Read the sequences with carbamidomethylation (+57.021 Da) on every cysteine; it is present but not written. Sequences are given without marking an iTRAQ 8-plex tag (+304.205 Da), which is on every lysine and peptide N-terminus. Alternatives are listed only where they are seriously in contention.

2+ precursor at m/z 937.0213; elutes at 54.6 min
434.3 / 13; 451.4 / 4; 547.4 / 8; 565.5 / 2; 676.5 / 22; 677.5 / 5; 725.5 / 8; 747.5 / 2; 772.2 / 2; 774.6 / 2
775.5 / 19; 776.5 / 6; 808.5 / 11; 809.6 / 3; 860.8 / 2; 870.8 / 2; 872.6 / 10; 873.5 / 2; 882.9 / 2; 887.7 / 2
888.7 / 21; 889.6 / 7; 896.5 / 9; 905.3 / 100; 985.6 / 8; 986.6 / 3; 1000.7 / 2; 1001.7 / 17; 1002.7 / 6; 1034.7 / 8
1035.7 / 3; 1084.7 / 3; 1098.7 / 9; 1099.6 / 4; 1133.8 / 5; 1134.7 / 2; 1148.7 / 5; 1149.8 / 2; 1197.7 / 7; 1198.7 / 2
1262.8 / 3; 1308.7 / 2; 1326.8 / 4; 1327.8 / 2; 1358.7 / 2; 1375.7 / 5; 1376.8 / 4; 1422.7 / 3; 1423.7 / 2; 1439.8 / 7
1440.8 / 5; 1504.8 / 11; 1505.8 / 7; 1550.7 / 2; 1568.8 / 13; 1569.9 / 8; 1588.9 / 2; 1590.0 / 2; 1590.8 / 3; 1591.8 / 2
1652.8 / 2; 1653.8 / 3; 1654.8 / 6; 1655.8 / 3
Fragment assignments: y1 +K (451.4), y2 +N (565.5), y3 +C (725.5), y4 +M(ox) (872.6), y5 +L (985.6), y6 +L (1098.7), y7 +V (1197.7), y8 +E (1326.8), b1 +E (434.3), b3 +LE (676.5), b4 +V (775.5), b5 +L (888.7), b6 +L (1001.7), b7 +M(ox) (1148.7), b9 +CN (1422.7), a4 (747.5), b3 isotope (677.5), b4 isotope (776.5), y4 isotope (873.5), b5 isotope (889.6), y5 isotope (986.6), b6 isotope (1002.7), y6 isotope (1099.6), b7 isotope (1149.8), y7 isotope (1198.7), y8 isotope (1327.8), b9 isotope (1423.7)
Best match: ELEVLLM(ox)CNK (confident)
PTMs: oxidation on M7
Chemical formula: C67[13C]14H141N19[15N]2O24S2
Mass error: -1.6 ppm
Cleavages seen: 9 of 9

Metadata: The sample material stems from Rattus rattus. Conditions of this sample: material: INS-1E insulinoma cells; strain: INS-1E. Digested with trypsin. These are CID spectra acquired on LTQ Orbitrap Velos. Expect fragment mass errors of up to 0.5 m/z.